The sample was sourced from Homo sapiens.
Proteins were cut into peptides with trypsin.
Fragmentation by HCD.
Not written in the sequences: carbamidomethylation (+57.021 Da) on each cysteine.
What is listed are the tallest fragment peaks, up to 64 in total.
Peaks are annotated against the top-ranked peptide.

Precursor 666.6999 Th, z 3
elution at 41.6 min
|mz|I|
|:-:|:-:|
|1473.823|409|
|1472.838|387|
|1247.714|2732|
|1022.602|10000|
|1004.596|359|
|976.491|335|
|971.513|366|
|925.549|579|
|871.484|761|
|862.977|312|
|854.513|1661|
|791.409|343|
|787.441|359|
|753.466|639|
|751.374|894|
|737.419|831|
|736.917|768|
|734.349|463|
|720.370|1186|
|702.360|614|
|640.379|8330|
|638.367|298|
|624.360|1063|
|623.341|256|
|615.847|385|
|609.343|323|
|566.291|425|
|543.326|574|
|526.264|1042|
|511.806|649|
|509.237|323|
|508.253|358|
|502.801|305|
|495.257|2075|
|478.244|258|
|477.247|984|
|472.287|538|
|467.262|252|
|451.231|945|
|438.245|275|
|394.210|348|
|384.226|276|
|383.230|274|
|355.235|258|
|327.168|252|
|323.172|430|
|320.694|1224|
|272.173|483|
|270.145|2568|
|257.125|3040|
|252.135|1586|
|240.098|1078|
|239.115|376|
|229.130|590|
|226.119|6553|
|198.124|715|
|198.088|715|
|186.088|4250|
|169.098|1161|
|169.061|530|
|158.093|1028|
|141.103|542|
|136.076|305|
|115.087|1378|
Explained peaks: 1022.602 (y(10)); 640.379 (y(6)); 226.119 (int PQ); 186.088 (b(2)); 257.125 (b(3)); 1247.714 (y(12)); 270.145 (int PAT); 495.257 (int PATPQ); 854.513 (y(8)); 252.135 (int PAT-H2O); 320.694 (y(6) 2+); 169.098 (int AP); 240.098 (b(3)-NH3); 624.360 (y(12) 2+); 526.264 (b(6)); 158.093 (a(2)); 451.231 (int PQPQ); 751.374 (b(8)); 737.419 (y(14) 2+ iso1); 736.917 (y(14) 2+); 871.484 (y(17) 2+); 198.124 (int PQ-CO); 511.806 (y(10) 2+); 753.466 (y(7)); 229.130 (a(3)); 925.549 (y(9)); 543.326 (y(5)); 141.103 (int AP-CO); 472.287 (y(4)); 169.061 (b(2)-NH3); 272.173 (y(2)); 734.349 (b(8)-NH3); 323.172 (int PQP); 1472.838 (y(14)); 615.847 (y(12)-NH3 2+); 239.115 (b(3)-H2O); 1004.596 (y(10)-H2O); 787.441 (y(15) 2+); 508.253 (b(6)-H2O); 394.210 (int PQPA); 976.491 (b(10)); 509.237 (b(6)-NH3); 862.977 (y(17)-NH3 2+); 502.801 (y(10)-H2O 2+); 383.230 (int PATI); 327.168 (int TPQ)
Potential peptides:
#1 NAAPATPQPQPATIPASLPR [99%]
Modified residues: none; Molecular formula: C88H144N26O27; Precursor mass error: +4.2 ppm; Bonds covered: 13 of 19